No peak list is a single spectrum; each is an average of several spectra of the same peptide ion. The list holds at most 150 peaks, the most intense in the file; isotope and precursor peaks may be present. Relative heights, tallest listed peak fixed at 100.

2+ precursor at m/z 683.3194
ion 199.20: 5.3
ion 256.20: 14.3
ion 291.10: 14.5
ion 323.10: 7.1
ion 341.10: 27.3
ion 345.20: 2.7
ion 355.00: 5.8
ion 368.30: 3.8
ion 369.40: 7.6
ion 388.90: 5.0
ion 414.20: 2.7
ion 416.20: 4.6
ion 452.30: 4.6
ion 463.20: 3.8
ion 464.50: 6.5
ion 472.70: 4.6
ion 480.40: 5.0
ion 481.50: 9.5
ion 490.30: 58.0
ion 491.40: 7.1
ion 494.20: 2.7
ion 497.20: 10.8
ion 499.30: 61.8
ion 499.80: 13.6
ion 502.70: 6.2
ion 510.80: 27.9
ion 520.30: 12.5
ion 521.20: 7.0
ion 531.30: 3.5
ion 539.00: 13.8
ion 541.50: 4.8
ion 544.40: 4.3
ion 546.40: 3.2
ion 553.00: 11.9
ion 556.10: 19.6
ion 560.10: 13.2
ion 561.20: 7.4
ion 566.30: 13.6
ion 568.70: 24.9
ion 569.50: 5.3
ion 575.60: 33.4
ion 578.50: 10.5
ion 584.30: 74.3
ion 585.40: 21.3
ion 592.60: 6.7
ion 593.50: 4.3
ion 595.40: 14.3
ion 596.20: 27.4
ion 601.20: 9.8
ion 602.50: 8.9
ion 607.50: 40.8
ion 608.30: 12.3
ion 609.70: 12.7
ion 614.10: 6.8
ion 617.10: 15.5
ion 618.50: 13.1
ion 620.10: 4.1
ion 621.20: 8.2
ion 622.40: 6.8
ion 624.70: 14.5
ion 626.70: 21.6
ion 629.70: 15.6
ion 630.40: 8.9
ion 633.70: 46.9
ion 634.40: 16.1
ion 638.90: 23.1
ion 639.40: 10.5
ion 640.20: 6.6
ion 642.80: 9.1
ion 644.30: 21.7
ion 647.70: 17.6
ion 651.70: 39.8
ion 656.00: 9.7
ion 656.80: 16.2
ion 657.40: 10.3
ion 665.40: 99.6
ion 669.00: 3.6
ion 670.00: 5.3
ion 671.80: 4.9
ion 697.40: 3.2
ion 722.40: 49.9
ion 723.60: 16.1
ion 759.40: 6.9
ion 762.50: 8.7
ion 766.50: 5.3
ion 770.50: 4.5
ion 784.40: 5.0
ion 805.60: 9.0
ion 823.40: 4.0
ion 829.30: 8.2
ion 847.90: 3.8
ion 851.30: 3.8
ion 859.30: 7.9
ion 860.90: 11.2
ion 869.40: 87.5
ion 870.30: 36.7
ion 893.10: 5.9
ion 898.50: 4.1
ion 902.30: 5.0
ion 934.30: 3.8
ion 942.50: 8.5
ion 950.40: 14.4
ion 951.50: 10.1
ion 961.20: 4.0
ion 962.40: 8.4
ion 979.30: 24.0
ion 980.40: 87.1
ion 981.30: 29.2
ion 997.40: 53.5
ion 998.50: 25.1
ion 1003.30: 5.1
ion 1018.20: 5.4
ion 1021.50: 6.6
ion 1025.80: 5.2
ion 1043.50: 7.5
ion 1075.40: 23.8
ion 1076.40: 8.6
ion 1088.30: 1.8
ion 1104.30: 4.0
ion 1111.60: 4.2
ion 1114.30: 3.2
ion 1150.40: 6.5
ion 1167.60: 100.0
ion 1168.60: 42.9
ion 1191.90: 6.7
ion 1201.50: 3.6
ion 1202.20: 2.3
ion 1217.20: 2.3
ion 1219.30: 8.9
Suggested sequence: VVGIQM(+15.99)DSNDGSK
Posterior probability: 0.99
Molecular formula: C54H92N16O23S; Explained intensity: 45%; Cleavages seen: 9 of 12; Protein match: DNA replication licensing factor mcm5 (mcm5, P41389); Protein positions: 288-300; Protein's organism: Schizosaccharomyces pombe
Peaks accounted for:
m/z 199.20: b_2
m/z 256.20: b_3
m/z 291.10: y_3
m/z 369.40: b_4
m/z 480.40: b_5-NH3
m/z 499.30: y_9^2
m/z 520.30: y_5
m/z 556.10: y_10^2
m/z 584.30: y_11^2
m/z 607.50: y_6
m/z 633.70: y_12^2
m/z 644.30: b_6
m/z 722.40: y_7
m/z 723.60: y_7 13C
m/z 759.40: b_7
m/z 851.30: y_8-H2O
m/z 869.40: y_8
m/z 870.30: y_8 13C
m/z 942.50: b_9-H2O
m/z 980.40: y_9-NH3
m/z 981.30: y_9-NH3 13C
m/z 997.40: y_9
m/z 998.50: y_9 13C
m/z 1075.40: b_10
m/z 1076.40: b_10 13C
m/z 1167.60: y_11
m/z 1168.60: y_11 13C
m/z 1201.50: b_12-H2O

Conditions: Source species: Schizosaccharomyces pombe. Fragmentation: CID. Expect fragment mass errors of up to 0.5 m/z.